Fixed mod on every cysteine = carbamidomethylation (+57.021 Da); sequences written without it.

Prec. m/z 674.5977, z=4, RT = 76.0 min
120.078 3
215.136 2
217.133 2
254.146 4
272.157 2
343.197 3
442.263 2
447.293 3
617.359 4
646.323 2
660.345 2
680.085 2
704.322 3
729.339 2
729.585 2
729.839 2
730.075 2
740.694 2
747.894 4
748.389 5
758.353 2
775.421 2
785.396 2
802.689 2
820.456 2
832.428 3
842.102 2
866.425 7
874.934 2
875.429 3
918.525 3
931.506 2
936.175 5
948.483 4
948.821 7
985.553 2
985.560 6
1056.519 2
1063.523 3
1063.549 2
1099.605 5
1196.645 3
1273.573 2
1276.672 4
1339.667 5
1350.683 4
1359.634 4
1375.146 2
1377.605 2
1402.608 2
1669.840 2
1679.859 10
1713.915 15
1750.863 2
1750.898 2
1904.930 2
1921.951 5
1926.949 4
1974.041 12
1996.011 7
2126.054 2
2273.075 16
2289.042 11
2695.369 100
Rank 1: ATVAVQGFGNAGQFAMTLVKEHFGSK
Probability correct: 0.90
Could also be: none close
Mods: none | Precursor mass error: +1.1 ppm | Share of listed intensity explained: 48% | Source protein: Glutamate dehydrogenase (CPM_1207, A0A1N5V2F4)
Fragment annotation: prec at 2695.369, b20-H2O at 1974.041, y15 at 1679.859, y18 at 1921.951, y13++ at 747.894, b3-H2O at 254.146, y11 at 1276.672, b4 at 343.197, y20++ at 1063.523, y7 at 832.428, y16 at 1750.898, y20 at 2126.054, b5 at 442.263, b12-NH3 at 1056.519, b3 at 272.157, y8 at 931.506, y18-NH3 at 1904.930

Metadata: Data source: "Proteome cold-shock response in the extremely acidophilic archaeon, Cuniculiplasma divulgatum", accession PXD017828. Taxonomy: Cuniculiplasma divulgatum. Sample conditions: strain: S5 (JCM 30642T); material: cells; medium: modified DSMZ medium 88. Protease for the digest: trypsin.